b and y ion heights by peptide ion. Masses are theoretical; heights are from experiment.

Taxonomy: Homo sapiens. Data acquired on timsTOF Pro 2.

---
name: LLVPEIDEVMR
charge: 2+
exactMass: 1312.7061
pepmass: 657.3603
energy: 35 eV
peaks:
  988.477: 100  # y8+
  762.381: 57  # y6+
  891.424: 51  # y7+
  405.228: 49  # y3+
  649.297: 42  # y5+
  534.270: 33  # y4+
  1087.545: 16  # y9+

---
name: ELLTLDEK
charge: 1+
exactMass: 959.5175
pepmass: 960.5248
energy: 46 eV
peaks:
  718.398: 100  # y6+
  457.266: 92  # b4+
  391.182: 65  # y3+
  570.350: 65  # b5+
  605.314: 65  # y5+
  831.482: 64  # y7+
  685.377: 40  # b6+

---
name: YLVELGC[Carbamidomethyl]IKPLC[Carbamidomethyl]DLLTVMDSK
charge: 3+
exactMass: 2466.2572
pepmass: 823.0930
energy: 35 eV
peaks:
  925.465: 100  # y16++
  723.878: 58  # b12++
  1152.604: 57  # y20++
  696.349: 56  # y12++
  760.397: 56  # y13++
  376.223: 42  # b3+
  680.328: 39  # y6+
  982.007: 37  # y17++
  618.350: 37  # b5+
  277.155: 35  # b2+
  1076.581: 34  # b9+
  816.939: 31  # y14++
  1096.062: 30  # y19++
  675.371: 29  # b6+
  835.402: 27  # b7+
  579.281: 26  # y5+
  1391.691: 26  # y12+
  1161.083: 24  # b20++
  1021.523: 23  # y9+
  1181.554: 21  # y10+
  894.475: 17  # b15++
  793.412: 16  # y7+
  1046.528: 15  # y18++
  906.496: 14  # y8+
  505.266: 13  # b4+
  948.486: 7  # b8+

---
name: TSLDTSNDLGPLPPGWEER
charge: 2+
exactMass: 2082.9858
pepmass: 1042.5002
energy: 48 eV
peaks:
  870.410: 100  # y7+
  773.358: 66  # y6+
  1566.755: 57  # y14+
  619.283: 53  # y4+
  947.432: 48  # b9+
  1137.569: 47  # y10+

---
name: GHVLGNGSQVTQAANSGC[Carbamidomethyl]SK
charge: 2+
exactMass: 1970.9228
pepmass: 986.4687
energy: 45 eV
peaks:
  1122.521: 100  # y11+
  451.197: 93  # y4+
  850.417: 92  # b9+
  1249.628: 89  # b13+
  294.156: 88  # b3+
  794.346: 74  # y8+
  722.358: 68  # b8+
  723.309: 68  # y7+
  652.272: 60  # y6+
  538.229: 55  # y5+
  922.405: 55  # y9+
  1394.633: 53  # y14+
  1320.666: 48  # b14+
  1023.452: 47  # y10+
  578.305: 41  # b6+
  635.326: 30  # b7+
  1178.591: 18  # b12+
  949.485: 8  # b10+

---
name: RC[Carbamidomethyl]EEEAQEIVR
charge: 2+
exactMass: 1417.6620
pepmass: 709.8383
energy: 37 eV
peaks:
  903.362: 100  # b7+
  446.182: 89  # b3+
  715.410: 66  # y6+
  775.304: 50  # b6+
  1032.405: 50  # b8+
  973.495: 43  # y8+
  704.267: 42  # b5+
  1262.568: 42  # y10+
  1145.489: 35  # b9+
  844.452: 34  # y7+

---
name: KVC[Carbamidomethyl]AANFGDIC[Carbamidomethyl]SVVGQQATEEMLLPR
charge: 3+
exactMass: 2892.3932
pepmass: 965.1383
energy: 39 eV
peaks:
  385.256: 100  # y3+
  538.763: 80  # b10++
  1133.017: 60  # b21++
  1311.622: 60  # b24++
  686.848: 59  # y12++
  1125.548: 55  # y20++
  498.340: 54  # y4+
  658.337: 46  # y11++
  758.423: 46  # y6+
  1003.975: 46  # b19++
  662.295: 45  # b12++
  629.380: 45  # y5+
  736.382: 44  # y13++
  618.779: 43  # b11++
  1198.538: 43  # b22++
  917.932: 40  # b17++
  711.829: 40  # b13++
  530.276: 38  # b5+
  963.435: 37  # b9+
  953.451: 36  # b18++
  988.513: 35  # y8+
  272.172: 32  # y2+
  1187.609: 32  # y10+
  530.279: 32  # y9++
  791.387: 32  # b7+
  644.318: 32  # b6+
  1255.080: 31  # b23++
  1068.496: 28  # b20++
  789.874: 28  # b15++
  1315.667: 26  # y11+
  848.408: 25  # b8+
  1422.650: 24  # b13+
  1076.519: 23  # b10+
  761.363: 21  # b14++
  1059.550: 20  # y9+
  887.466: 8  # y7+
  1372.689: 8  # y12+

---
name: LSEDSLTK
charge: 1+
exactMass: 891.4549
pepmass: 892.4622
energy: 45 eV
peaks:
  448.277: 100  # y4+
  201.123: 98  # b2+
  361.245: 58  # y3+
  563.304: 48  # y5+
  532.225: 45  # b5+

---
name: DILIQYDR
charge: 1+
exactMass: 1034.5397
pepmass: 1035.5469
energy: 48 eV
peaks:
  455.286: 100  # b4+
  581.268: 97  # y4+
  342.202: 83  # b3+
  453.209: 73  # y3+
  694.352: 41  # y5+
  807.436: 34  # y6+
  920.520: 22  # y7+

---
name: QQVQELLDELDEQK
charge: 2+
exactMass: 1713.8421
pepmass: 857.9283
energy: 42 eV
peaks:
  876.395: 100  # y7+
  839.462: 79  # b7+
  726.378: 74  # b6+
  1458.732: 60  # y12+
  257.124: 57  # b2+
  1359.664: 55  # y11+
  275.171: 50  # y2+
  989.479: 48  # y8+
  519.241: 45  # y4+
  1196.616: 44  # b10+
  613.294: 41  # b5+
  1231.605: 39  # y10+
  484.251: 35  # b4+
  761.368: 33  # y6+
  356.193: 31  # b3+
  632.325: 30  # y5+
  1102.563: 20  # y9+
  1083.532: 20  # b9+

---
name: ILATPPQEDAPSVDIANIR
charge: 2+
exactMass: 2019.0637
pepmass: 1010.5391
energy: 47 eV
peaks:
  984.547: 100  # y9+
  586.367: 72  # y5+
  399.260: 61  # b4+
  298.213: 55  # b3+
  701.394: 53  # y6+
  402.246: 41  # y3+
  1055.584: 41  # y10+
  1170.611: 35  # y11+
  496.313: 32  # b5+
  473.283: 31  # y4+
  850.467: 25  # b8+
  1036.531: 22  # b10+
  887.495: 21  # y8+
  1524.765: 21  # y14+
  227.175: 20  # b2+
  1299.654: 16  # y12+
  1621.818: 15  # y15+
  593.366: 14  # b6+
  965.494: 12  # b9+
  288.203: 11  # y2+
  1547.795: 11  # b15+
  721.424: 11  # b7+
  800.462: 11  # y7+
  1427.713: 10  # y13+
  1133.584: 8  # b11+
  1434.711: 8  # b14+
  1319.684: 7  # b13+
  1220.616: 6  # b12+
  1618.832: 1  # b16+